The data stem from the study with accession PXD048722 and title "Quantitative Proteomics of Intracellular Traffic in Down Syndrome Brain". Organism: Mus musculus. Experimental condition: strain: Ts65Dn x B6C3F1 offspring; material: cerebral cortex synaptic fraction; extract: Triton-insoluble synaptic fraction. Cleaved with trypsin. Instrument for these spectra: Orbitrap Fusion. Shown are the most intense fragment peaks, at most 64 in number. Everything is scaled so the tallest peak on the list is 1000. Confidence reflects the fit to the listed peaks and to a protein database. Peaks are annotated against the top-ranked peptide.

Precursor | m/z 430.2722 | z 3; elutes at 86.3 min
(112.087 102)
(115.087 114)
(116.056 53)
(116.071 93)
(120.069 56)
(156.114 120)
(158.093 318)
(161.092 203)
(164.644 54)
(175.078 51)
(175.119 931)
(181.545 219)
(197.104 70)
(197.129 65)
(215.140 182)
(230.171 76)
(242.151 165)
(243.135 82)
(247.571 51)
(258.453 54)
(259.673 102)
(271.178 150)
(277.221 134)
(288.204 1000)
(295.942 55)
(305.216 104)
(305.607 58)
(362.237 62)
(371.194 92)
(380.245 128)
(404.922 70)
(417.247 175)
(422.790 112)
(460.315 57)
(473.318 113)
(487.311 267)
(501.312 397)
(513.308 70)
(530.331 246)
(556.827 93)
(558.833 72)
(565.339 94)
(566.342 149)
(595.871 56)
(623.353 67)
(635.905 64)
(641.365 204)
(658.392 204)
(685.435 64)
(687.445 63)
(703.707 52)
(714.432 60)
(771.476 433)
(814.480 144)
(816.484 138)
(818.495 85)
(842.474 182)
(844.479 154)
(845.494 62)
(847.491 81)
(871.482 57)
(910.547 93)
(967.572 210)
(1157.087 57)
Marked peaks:
y1	175.119
y2	288.204
y3	417.247
y4	530.331
y5	658.392
y6	771.476
b1	362.237
b2^2	259.673
b4^2	380.245
b6^2	501.312
y1-17	158.093
y2-17	271.178
y4-17	513.308
y5-17	641.365
y7-17	910.547
LE-28 internal	215.140
LQ internal	242.151
LE internal	243.135
QLE internal	371.194
imm. R-17	112.087
cleaved tag	305.216
Proposed peptides:
- (tmtpro)-GRLQLEIR [99%]
Modifications: a TMTpro tag on the N-terminus
Precursor error: +0.0 ppm
Bonds covered: 7 of 7
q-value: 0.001
From protein: Protein kinase C gamma type (Prkcg, P63318)
Observed mass: 1287.795 Da
Residues whose order the peaks leave open: none